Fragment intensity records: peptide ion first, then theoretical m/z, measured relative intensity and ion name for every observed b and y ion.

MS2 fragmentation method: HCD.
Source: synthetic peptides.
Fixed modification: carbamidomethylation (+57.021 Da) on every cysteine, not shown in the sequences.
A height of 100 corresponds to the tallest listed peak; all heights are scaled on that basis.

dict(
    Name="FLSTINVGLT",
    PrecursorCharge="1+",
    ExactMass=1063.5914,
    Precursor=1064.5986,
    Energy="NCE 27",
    peaks=[(261.1598, 26, "b2+"), (290.1711, 7, "y3+"), (348.1918, 10, "b3+"), (389.2395, 8, "y4+"), (449.2395, 28, "b4+"), (503.2824, 37, "y5+"), (562.3235, 26, "b5+"), (616.3665, 12, "y6+"), (676.3665, 39, "b6+"), (717.4141, 3, "y7+"), (775.4349, 100, "b7+"), (804.4462, 6, "y8+"), (832.4564, 22, "b8+"), (917.5302, 5, "y9+"), (945.5404, 24, "b9+")]
)

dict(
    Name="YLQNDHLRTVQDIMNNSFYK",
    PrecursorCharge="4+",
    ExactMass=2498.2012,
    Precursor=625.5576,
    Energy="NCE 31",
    peaks=[(147.1128, 8, "y1+"), (277.1547, 8, "b2+"), (310.1761, 11, "y2+"), (405.2133, 2, "b3+"), (452.2051, 2, "y7++"), (457.2445, 6, "y3+"), (495.2478, 10, "b12+++"), (544.2766, 9, "y4+"), (571.2911, 4, "b9++"), (620.8253, 4, "b10++"), (658.3195, 10, "y5+"), (684.8546, 4, "b11++"), (730.3480, 5, "y12++"), (730.6848, 5, "b18+++"), (741.6919, 2, "y18+++"), (742.3680, 100, "b12++"), (771.3420, 2, "b6+"), (772.3624, 30, "y6+"), (779.3866, 6, "y19+++"), (798.9101, 15, "b13++"), (808.3985, 3, "y13++"), (864.4303, 2, "b14++"), (864.9406, 4, "y14++"), (884.4261, 3, "b7+"), (903.4029, 24, "y7+"), (921.4518, 2, "b15++"), (933.4700, 2, "y15++"), (1048.0049, 2, "y17++"), (1131.5139, 2, "y9+")]
)

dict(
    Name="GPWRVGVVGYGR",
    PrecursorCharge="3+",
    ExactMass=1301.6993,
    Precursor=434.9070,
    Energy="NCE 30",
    peaks=[(155.0815, 6, "b2+"), (175.1190, 8, "y1+"), (198.1055, 1, "y3++"), (232.1404, 7, "y2+"), (249.1346, 3, "b4++"), (276.1505, 4, "y5++"), (298.6688, 3, "b5++"), (327.1795, 4, "b6++"), (376.7137, 4, "b7++"), (395.2037, 14, "y3+"), (426.2480, 2, "b8++"), (452.2252, 100, "y4+"), (481.7802, 12, "y9++"), (497.2619, 10, "b4+"), (551.2936, 43, "y5+"), (574.8198, 68, "y10++"), (596.3303, 6, "b5+"), (623.3462, 2, "y11++"), (650.3621, 3, "y6+"), (653.3518, 21, "b6+"), (707.3835, 6, "y7+"), (752.4202, 39, "b7+"), (806.4519, 3, "y8+"), (851.4886, 2, "b8+"), (908.5101, 1, "b9+")]
)

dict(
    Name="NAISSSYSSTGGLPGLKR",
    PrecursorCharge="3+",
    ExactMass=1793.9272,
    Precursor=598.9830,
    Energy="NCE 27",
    peaks=[(175.1190, 2, "y1+"), (186.0873, 21, "b2+"), (285.6897, 2, "y5++"), (299.1714, 20, "b3+"), (386.2034, 2, "b4+"), (449.7771, 2, "y9++"), (493.2931, 2, "y10++"), (536.8091, 7, "y11++"), (570.3722, 17, "y5+"), (618.3408, 9, "y12++"), (661.8568, 12, "y13++"), (683.4563, 1, "y6+"), (705.3728, 20, "y14++"), (740.4777, 2, "y7+"), (748.8888, 100, "y15++"), (797.4992, 9, "y8+"), (805.4308, 51, "y16++"), (840.9494, 3, "y17++"), (898.5469, 5, "y9+"), (985.5789, 6, "y10+"), (1072.6110, 7, "y11+"), (1235.6743, 1, "y12+")]
)

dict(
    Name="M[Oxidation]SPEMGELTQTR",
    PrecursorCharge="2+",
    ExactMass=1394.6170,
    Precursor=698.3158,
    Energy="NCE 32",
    peaks=[(175.1190, 11, "y1+"), (235.0747, 51, "b2+"), (276.1666, 10, "y2+"), (332.1275, 5, "b3+"), (404.2252, 10, "y3+"), (461.1701, 14, "b4+"), (468.2344, 2, "y8++"), (505.2729, 29, "y4+"), (581.2820, 76, "y10++"), (592.2106, 2, "b5+"), (618.3569, 37, "y5+"), (624.7981, 4, "y11++"), (747.3995, 16, "y6+"), (804.4210, 100, "y7+"), (935.4615, 93, "y8+"), (1064.5040, 37, "y9+"), (1161.5569, 99, "y10+"), (1248.5889, 10, "y11+")]
)

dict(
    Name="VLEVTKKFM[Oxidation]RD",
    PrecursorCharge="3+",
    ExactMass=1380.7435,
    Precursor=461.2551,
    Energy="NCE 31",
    peaks=[(213.1598, 27, "b2+"), (290.1459, 3, "y2+"), (342.2024, 8, "b3+"), (356.6760, 4, "y5++"), (420.7234, 11, "y6++"), (437.1813, 4, "y3+"), (471.2473, 36, "y7++"), (520.7815, 43, "y8++"), (584.2497, 26, "y4+"), (585.3028, 100, "y9++"), (641.8448, 93, "y10++"), (712.3447, 33, "y5+"), (840.4396, 12, "y6+"), (941.4873, 18, "y7+"), (1040.5558, 4, "y8+")]
)

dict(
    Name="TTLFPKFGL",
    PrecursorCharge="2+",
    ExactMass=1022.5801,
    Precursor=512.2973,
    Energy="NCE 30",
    peaks=[(132.1019, 3, "y1+"), (189.1234, 2, "y2+"), (203.1026, 34, "b2+"), (281.1734, 5, "y5++"), (316.1867, 8, "b3+"), (336.1918, 4, "y3+"), (354.7076, 4, "y6++"), (463.2551, 3, "b4+"), (464.2867, 11, "y4+"), (561.3395, 100, "y5+"), (708.4079, 45, "y6+"), (821.4920, 25, "y7+"), (922.5397, 3, "y8+")]
)